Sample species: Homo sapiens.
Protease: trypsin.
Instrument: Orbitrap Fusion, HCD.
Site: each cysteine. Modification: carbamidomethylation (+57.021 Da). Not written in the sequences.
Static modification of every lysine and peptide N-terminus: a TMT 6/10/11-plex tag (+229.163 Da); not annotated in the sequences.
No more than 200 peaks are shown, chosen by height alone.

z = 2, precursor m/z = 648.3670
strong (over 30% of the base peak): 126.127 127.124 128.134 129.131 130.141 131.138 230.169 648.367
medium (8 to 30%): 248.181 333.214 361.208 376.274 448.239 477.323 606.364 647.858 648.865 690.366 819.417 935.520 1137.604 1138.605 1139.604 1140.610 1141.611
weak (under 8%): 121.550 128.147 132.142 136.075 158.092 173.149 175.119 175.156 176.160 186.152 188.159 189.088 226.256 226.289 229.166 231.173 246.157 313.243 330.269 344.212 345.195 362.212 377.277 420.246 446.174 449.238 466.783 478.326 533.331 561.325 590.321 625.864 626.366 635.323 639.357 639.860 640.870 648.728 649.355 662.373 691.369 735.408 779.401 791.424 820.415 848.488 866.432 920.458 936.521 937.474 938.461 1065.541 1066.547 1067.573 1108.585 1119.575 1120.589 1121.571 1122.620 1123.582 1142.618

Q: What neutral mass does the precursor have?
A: The expression (m/z − 1.00728) × 2 evaluates to 1294.719 Da.

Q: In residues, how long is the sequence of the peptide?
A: It has 7 residues.

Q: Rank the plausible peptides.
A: MSLEETK
Conf.: firm
Other candidates: -

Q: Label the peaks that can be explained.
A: 126.13 -> reporter ion, 127.12 -> reporter ion, 128.13 -> reporter ion, 130.14 -> reporter ion, 129.13 -> reporter ion, 131.14 -> reporter ion, 648.37 -> p++, 230.17 -> whole tag, 648.87 -> p++ isotope, 376.27 -> y1, 361.21 -> b1, 690.37 -> b4, 448.24 -> b2, 935.52 -> y6, 477.32 -> y2, 606.36 -> y3, 819.42 -> b5, 333.21 -> a1, 735.41 -> y4, 561.33 -> b3, 848.49 -> y5, 920.46 -> b6, 231.17 -> whole tag isotope, 936.52 -> y6 isotope, 639.36 -> p-H2O++, 691.37 -> b4 isotope, 820.42 -> b5 isotope, 377.28 -> y1 isotope, 533.33 -> a3, 420.25 -> a2, 662.37 -> a4, 362.21 -> b1 isotope, 449.24 -> b2 isotope, 639.86 -> p-H2O++ isotope, 132.14 -> reporter ion isotope, 478.33 -> y2 isotope

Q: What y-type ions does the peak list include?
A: y1, y2, y3, y4, y5 and y6.